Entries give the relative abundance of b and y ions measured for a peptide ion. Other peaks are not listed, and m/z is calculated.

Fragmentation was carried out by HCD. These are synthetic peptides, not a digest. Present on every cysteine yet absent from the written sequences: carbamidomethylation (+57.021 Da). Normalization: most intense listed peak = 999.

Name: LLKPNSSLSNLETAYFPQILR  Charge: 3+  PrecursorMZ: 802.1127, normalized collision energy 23
• 175.119 → 45 "y_1"
• 227.175 → 45 "b_2"
• 288.203 → 60 "y_2"
• 313.703 → 194 "y_5 2+"
• 355.270 → 45 "b_3"
• 387.237 → 104 "y_6 2+"
• 401.287 → 30 "y_3"
• 468.769 → 45 "y_7 2+"
• 527.798 → 89 "b_10 2+"
• 529.346 → 30 "y_4"
• 554.811 → 60 "y_9 2+"
• 584.340 → 149 "b_11 2+"
• 626.398 → 999 "y_5"
• 648.862 → 134 "b_12 2+"
• 699.385 → 104 "b_13 2+"
• 734.904 → 104 "b_14 2+"
• 740.430 → 30 "b_7"
• 773.467 → 671 "y_6"
• 816.436 → 60 "b_15 2+"
• 853.514 → 45 "b_8"
• 876.470 → 15 "y_15 2+"
• 889.970 → 45 "b_16 2+"
• 936.530 → 835 "y_7"
• 940.546 → 30 "b_9"
• 1007.567 → 328 "y_8"
• 1025.534 → 45 "y_18 2+"
• 1054.589 → 134 "b_10"
• 1089.581 → 30 "y_19 2+"
• 1108.615 → 447 "y_9"
• 1115.609 → 45 "b_20 2+"
• 1167.673 → 75 "b_11"
• 1237.658 → 164 "y_10"
• 1296.716 → 89 "b_12"
• 1397.763 → 15 "b_13"
• 1468.801 → 45 "b_14"

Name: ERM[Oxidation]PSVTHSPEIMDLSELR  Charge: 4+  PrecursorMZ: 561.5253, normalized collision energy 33
• 175.119 → 160 "y_1"
• 252.642 → 10 "y_4 2+"
• 288.203 → 360 "y_2"
• 309.184 → 30 "y_5 2+"
• 417.246 → 220 "y_3"
• 423.196 → 10 "b_11 3+"
• 433.186 → 10 "b_3"
• 477.727 → 80 "b_8 2+"
• 504.278 → 999 "y_4"
• 521.243 → 320 "b_9 2+"
• 569.769 → 70 "b_10 2+"
• 617.362 → 430 "y_5"
• 634.290 → 999 "b_11 2+"
• 690.832 → 450 "b_12 2+"
• 716.340 → 60 "b_6"
• 732.389 → 729 "y_6"
• 756.353 → 40 "b_13 2+"
• 813.866 → 280 "b_14 2+"
• 817.387 → 60 "b_7"
• 863.429 → 150 "y_7"
• 954.446 → 90 "b_8"
• 976.513 → 10 "y_8"
• 979.471 → 10 "y_17 2+"
• 1041.478 → 140 "b_9"

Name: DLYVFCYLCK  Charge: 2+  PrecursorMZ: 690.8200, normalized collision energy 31
• 147.113 → 60 "y_1"
• 229.118 → 450 "b_2"
• 307.143 → 340 "y_2"
• 392.182 → 390 "b_3"
• 420.228 → 150 "y_3"
• 445.699 → 40 "y_6 2+"
• 491.250 → 50 "b_4"
• 495.233 → 10 "y_7 2+"
• 583.291 → 170 "y_4"
• 743.321 → 290 "y_5"
• 890.390 → 999 "y_6"
• 989.458 → 519 "y_7"
• 1152.522 → 250 "y_8"

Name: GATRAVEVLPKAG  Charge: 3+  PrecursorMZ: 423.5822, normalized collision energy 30
• 129.066 → 60 "b_2"
• 147.076 → 20 "y_2"
• 186.616 → 40 "y_4 2+"
• 243.158 → 30 "y_5 2+"
• 275.171 → 160 "y_3"
• 343.185 → 30 "b_7 2+"
• 372.224 → 999 "y_4"
• 386.215 → 60 "b_4"
• 457.252 → 90 "b_5"
• 485.308 → 230 "y_5"
• 556.320 → 160 "b_6"
• 561.835 → 30 "b_11 2+"
• 570.840 → 60 "y_11 2+"
• 584.377 → 80 "y_6"
• 685.363 → 679 "b_7"
• 713.419 → 40 "y_7"
• 784.431 → 400 "b_8"
• 897.515 → 10 "b_9"

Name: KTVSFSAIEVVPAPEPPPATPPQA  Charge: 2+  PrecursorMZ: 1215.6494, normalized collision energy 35
• 218.114 → 30 "y_2"
• 315.166 → 200 "y_3"
• 412.219 → 999 "y_4"
• 513.267 → 50 "y_5"
• 563.319 → 20 "b_5"
• 650.351 → 10 "b_6"
• 681.357 → 20 "y_7"
• 721.388 → 30 "b_7"
• 778.409 → 70 "y_8"
• 834.472 → 50 "b_8"
• 875.462 → 240 "y_9"
• 963.515 → 50 "b_9"
• 1062.583 → 80 "b_10"
• 1101.557 → 10 "y_11"
• 1161.651 → 110 "b_11"
• 1269.647 → 30 "y_13"
• 1329.741 → 20 "b_13"

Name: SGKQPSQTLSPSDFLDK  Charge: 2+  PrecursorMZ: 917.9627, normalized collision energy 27
• 147.113 → 70 "y_1"
• 262.140 → 90 "y_2"
• 273.156 → 230 "b_3"
• 375.224 → 30 "y_3"
• 401.214 → 559 "b_4"
• 498.267 → 30 "b_5"
• 522.292 → 130 "y_4"
• 713.358 → 50 "b_7"
• 717.859 → 50 "y_13 2+"
• 781.888 → 70 "y_14 2+"
• 814.405 → 40 "b_8"
• 821.404 → 240 "y_7"
• 844.910 → 80 "b_16 2+"
• 845.936 → 110 "y_15 2+"
• 908.436 → 390 "y_8"
• 927.489 → 80 "b_9"
• 1014.521 → 120 "b_10"
• 1021.520 → 90 "y_9"
• 1122.568 → 120 "y_10"
• 1250.626 → 40 "y_11"
• 1313.633 → 50 "b_13"
• 1337.658 → 60 "y_12"
• 1434.711 → 999 "y_13"
• 1460.702 → 30 "b_14"
• 1562.770 → 40 "y_14"
• 1573.786 → 40 "b_15"
• 1688.813 → 70 "b_16"